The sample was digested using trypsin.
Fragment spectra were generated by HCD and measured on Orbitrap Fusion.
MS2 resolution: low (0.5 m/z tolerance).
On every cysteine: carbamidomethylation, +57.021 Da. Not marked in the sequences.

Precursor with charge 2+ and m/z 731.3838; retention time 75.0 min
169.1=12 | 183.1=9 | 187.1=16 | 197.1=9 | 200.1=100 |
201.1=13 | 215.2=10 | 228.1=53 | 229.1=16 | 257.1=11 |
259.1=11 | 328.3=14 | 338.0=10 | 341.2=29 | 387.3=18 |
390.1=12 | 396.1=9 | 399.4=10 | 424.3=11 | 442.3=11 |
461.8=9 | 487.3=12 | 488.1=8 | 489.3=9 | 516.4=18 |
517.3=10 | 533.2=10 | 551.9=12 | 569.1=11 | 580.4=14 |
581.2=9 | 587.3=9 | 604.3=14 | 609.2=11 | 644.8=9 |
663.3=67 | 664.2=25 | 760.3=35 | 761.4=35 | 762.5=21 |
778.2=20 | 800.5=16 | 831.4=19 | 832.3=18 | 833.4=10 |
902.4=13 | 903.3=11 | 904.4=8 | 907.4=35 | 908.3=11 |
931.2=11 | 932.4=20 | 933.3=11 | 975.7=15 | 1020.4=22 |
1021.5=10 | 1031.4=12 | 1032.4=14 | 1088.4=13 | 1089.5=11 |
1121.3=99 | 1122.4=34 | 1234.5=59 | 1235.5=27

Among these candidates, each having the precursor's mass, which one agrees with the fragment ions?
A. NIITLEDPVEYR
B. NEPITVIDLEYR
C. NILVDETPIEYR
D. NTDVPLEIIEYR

Best fit: A
b and y ions matched in the spectrum: 11 for A, 5 for B, 9 for C and 4 for D.

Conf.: 99%
Identified fragments:
200.1: a_2
228.1: b_2
338.0: y_2
341.2: b_3
424.3: b_4-H2O
442.3: b_4
663.3: y_5
664.2: y_5 isotope
778.2: y_6
907.4: y_7
908.3: y_7 isotope
1020.4: y_8
1021.5: y_8 isotope
1121.3: y_9
1122.4: y_9 isotope
1234.5: y_10
1235.5: y_10 isotope